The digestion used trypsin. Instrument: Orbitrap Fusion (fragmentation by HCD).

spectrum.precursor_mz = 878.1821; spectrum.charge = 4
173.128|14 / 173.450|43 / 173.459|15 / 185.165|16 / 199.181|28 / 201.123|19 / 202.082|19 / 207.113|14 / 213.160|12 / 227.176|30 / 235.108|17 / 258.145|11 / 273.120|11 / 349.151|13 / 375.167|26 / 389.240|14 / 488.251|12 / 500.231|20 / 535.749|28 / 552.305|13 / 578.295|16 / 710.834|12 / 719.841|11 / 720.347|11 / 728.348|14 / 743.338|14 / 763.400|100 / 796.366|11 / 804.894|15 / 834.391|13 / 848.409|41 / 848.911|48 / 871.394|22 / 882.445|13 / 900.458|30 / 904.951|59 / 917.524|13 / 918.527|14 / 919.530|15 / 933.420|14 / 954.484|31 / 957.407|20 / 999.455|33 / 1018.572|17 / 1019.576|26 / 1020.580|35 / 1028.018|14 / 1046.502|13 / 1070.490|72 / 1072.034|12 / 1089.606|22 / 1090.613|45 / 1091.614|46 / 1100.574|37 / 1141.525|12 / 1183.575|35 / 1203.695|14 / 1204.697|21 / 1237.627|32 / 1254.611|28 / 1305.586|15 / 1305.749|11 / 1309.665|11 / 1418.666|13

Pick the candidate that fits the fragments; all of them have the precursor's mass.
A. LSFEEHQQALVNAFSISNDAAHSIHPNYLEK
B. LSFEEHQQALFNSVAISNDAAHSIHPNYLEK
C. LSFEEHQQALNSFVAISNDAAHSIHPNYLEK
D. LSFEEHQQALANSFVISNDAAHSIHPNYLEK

Candidate D, LSFEEHQQALANSFVISNDAAHSIHPNYLEK. Compare the matched b and y ions: 17 for A, 17 for B, 17 for C and 21 for D.

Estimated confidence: 99%
Fragment assignments:
mz,ion
763.400,y6
1070.490,b9
904.951,y16^2
848.911,y15^2 isotope
848.409,y15^2
1100.574,y9
1183.575,b10
999.455,b8
1237.627,y10
954.484,y17^2
900.458,y7
535.749,b9^2
1254.611,b11
375.167,PNY internal
871.394,b7
500.231,b8^2
201.123,b2
202.082,NS internal
235.108,SF internal
185.165,VI-CO internal
804.894,y14^2
743.338,b6
173.128,a2
1028.018,y18^2
728.348,b13^2
389.240,y3
207.113,SF-CO internal
552.305,y4
882.445,y7-H2O
349.151,NSF internal
488.251,PNYL internal
213.160,VI internal
273.120,ANS internal
720.347,b13-NH3^2 isotope
719.841,b13-NH3^2
258.145,y2-H2O